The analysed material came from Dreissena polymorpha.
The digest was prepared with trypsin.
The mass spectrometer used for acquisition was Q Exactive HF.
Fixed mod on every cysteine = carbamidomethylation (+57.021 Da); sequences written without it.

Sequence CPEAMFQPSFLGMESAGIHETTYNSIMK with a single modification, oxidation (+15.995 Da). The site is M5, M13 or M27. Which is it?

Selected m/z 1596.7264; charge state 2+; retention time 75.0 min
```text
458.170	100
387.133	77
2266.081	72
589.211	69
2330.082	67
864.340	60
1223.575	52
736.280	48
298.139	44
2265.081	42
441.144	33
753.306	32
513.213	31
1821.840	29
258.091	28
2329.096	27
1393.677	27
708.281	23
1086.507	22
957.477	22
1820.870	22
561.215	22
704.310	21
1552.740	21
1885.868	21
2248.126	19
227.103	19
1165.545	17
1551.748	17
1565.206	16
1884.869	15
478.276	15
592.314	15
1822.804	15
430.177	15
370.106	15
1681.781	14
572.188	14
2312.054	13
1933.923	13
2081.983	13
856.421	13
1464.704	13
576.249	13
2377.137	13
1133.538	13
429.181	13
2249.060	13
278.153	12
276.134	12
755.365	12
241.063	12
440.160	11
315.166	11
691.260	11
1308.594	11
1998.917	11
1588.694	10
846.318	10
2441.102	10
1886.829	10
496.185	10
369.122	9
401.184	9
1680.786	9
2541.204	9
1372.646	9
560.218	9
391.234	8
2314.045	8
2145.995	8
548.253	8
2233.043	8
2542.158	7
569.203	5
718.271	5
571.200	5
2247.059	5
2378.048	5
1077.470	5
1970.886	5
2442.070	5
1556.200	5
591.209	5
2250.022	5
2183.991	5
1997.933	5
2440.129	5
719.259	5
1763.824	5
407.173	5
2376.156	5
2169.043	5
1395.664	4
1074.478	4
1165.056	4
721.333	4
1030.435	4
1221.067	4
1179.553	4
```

ion(s): b5 at 589.211, b6 at 736.280 and b7 at 864.340 | fits: M13 | does not fit: M5. There is a fit between y9 at 1086.507, y10 at 1223.575 and y12 at 1393.677 and M13, and none between y9 at 1086.507, y10 at 1223.575 and y12 at 1393.677 and M27. Localized to M13: CPEAMFQPSFLGM(ox)ESAGIHETTYNSIMK.

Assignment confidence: fairly high
Fragment assignments: b4 at 458.170, b3 at 387.133, y21-CH4SO isotope at 2266.081, b5 at 589.211, y21 isotope at 2330.082, b7 at 864.340, y10 at 1223.575, b6 at 736.280, int. PEA at 298.139, y21-CH4SO at 2265.081, b2 at 258.091, y21 at 2329.096, y12 at 1393.677, a6 at 708.281, y9 at 1086.507, y8 at 957.477, a5 at 561.215, int. PEAMFQ at 704.310, y14 isotope at 1552.740, y17 isotope at 1885.868, int. PE at 227.103, y14 at 1551.748, y17 at 1884.869, y4 at 478.276, y5 at 592.314, a4 at 430.177, y15 isotope at 1681.781, y21-NH3 at 2312.054, y18-CH4SO at 1933.923, y7 at 856.421, y13 at 1464.704, int. PEAMF at 576.249, int. PEAM at 429.181, y2 at 278.153, int. FQ at 276.134, y6 at 755.365, b4-H2O at 440.160, int. NSI at 315.166, b11 at 1308.594, b7-H2O at 846.318, b3-H2O at 369.122, y15 at 1680.786, y3 at 391.234, b6-H2O at 718.271, b5-H2O at 571.200, y18 at 1997.933, y22-NH3 at 2440.129, y16-CH4SO at 1763.824, int. MFQ at 407.173, y21++ at 1165.056